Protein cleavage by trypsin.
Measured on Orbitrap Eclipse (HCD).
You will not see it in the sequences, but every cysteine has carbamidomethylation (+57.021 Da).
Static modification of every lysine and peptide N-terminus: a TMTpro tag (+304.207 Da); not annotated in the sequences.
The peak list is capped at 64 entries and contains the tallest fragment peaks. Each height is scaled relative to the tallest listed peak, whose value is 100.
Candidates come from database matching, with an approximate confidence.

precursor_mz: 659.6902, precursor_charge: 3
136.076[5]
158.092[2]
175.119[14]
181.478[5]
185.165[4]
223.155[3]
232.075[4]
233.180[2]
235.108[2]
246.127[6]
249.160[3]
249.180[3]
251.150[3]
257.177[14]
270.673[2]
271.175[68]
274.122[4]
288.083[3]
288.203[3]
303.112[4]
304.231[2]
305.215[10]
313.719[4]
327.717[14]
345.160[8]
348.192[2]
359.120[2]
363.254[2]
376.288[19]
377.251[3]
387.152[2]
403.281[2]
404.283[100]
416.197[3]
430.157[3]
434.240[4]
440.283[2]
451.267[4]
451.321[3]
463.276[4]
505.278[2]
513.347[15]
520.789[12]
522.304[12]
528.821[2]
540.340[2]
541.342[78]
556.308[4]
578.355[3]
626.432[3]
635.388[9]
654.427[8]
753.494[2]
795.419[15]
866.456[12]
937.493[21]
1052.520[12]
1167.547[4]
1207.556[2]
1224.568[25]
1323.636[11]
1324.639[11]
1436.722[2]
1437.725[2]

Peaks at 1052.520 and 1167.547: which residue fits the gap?
It works out to 115.027, which fits aspartate (D) (residue mass 115.027).

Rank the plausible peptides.
1. VHLVGDDAACIAYIR: very strong, 99%

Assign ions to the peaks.
136.08 Y immonium | 158.09 y1-NH3 | 175.12 y1 | 223.16 int HL-CO | 232.08 int AC | 235.11 int AY | 246.13 int CI-CO | 251.15 int HL | 271.18 b2²⁺ | 274.12 int CI | 288.08 int GDD | 288.20 y2 | 303.11 int AAC | 305.22 tag ion | 327.72 b3²⁺ | 345.16 int ACI | 348.19 int IAY | 359.12 int GDDA | 376.29 a1 | 377.25 b4²⁺ | 387.15 int VGDD | 404.28 b1 | 416.20 int AACI | 434.24 y3-NH3 | 451.27 y3 | 463.28 b6²⁺ | 505.28 y4-NH3 | 513.35 a2 | 520.79 b7²⁺ | 522.30 y4 | 541.34 b2 | 556.31 b8²⁺ | 626.43 a3 | 635.39 y5 | 654.43 b3 | 753.49 b4 | 795.42 y6 | 866.46 y7 | 937.49 y8 | 1052.52 y9 | 1167.55 y10 | 1224.57 y11 | 1323.64 y12 | 1324.64 y12 iso1 | 1436.72 y13 | 1437.73 y13 iso1